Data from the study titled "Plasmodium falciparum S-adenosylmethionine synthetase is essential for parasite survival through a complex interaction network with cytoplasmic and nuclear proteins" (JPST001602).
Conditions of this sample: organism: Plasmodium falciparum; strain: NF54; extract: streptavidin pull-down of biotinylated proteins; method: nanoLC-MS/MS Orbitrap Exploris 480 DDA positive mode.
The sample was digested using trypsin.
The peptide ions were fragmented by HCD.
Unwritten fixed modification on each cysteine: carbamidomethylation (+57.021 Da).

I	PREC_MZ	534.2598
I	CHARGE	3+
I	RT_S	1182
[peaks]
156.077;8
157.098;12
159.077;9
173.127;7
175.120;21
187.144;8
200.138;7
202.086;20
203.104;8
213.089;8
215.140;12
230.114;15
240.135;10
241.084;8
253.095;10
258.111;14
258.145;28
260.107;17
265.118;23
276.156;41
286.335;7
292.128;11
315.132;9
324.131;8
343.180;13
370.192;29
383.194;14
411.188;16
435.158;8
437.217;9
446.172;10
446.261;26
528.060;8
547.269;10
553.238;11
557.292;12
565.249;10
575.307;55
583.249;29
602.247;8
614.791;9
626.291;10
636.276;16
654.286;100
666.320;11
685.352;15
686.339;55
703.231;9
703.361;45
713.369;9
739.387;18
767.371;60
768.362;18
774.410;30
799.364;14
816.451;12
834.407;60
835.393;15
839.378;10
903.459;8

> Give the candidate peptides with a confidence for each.
TTQHDAIMQEGIEK
Probability: 0.99

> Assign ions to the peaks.
203.104: b2 | 230.114: internal TQ | 253.095: internal HD | 258.111: internal QE | 258.145: y2-H2O | 260.107: internal MQ | 276.156: y2 | 292.128: b5^2 | 315.132: internal QEG | 324.131: internal HDA | 343.180: y6-H2O^2 | 437.217: internal HDAI | 446.172: internal MQEG | 446.261: y4 | 557.292: y5-H2O | 575.307: y5 | 583.249: b5 | 626.291: a6 | 636.276: b6-H2O | 654.286: b6 | 685.352: y6-H2O | 686.339: y6-NH3 | 703.361: y6 | 767.371: b7 | 834.407: y7

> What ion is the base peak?
m/z 654.286 is identified as b6, representing the first 6 residues (TTQHDA), charge 1+.